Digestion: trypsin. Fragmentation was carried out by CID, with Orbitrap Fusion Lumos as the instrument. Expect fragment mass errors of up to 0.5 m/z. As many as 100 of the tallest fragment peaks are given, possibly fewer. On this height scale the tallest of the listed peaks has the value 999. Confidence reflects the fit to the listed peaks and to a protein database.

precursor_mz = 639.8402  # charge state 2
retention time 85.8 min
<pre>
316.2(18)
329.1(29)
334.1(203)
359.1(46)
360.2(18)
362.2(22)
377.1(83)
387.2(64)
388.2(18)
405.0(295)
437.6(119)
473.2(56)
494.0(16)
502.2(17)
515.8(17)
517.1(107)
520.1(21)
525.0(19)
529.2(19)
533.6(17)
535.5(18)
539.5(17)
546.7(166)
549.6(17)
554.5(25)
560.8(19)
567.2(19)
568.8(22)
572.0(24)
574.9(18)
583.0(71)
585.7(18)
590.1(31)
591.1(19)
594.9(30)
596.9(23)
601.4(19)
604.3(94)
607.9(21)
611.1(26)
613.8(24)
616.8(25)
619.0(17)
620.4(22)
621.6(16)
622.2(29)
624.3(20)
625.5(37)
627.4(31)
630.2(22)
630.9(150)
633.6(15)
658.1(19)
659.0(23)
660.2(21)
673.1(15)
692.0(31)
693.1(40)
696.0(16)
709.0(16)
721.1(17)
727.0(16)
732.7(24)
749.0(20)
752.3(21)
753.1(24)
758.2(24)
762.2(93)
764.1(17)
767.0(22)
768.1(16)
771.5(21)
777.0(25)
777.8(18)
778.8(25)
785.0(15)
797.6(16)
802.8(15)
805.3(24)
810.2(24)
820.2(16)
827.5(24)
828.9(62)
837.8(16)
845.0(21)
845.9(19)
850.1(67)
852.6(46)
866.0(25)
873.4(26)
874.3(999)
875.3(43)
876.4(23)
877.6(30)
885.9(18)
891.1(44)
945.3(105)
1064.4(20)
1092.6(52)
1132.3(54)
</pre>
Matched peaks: 517.1 is y4, 630.2 is y5, 874.3 is y7, 437.6 is y7^2, 945.3 is y8, 1092.6 is y9, 546.7 is y9^2, 604.3 is y10^2, 334.1 is b3, 405.0 is b4, 762.2 is b7, 891.1 is b8, 1132.3 is b10, 377.1 is a4, 630.9 is prec-H2O^2, 875.3 is y7 13C
Possible peptides:
1. ADFAPFIEQIK (prob. 99%)
PTMs: none
Elemental formula: C61H91N13O17
Monoisotopic mass: 1277.6656 Da
Share of listed intensity explained: 56%
Bonds covered: 8 of 10
Order not shown by the fragments: P5-F6, Q9-I10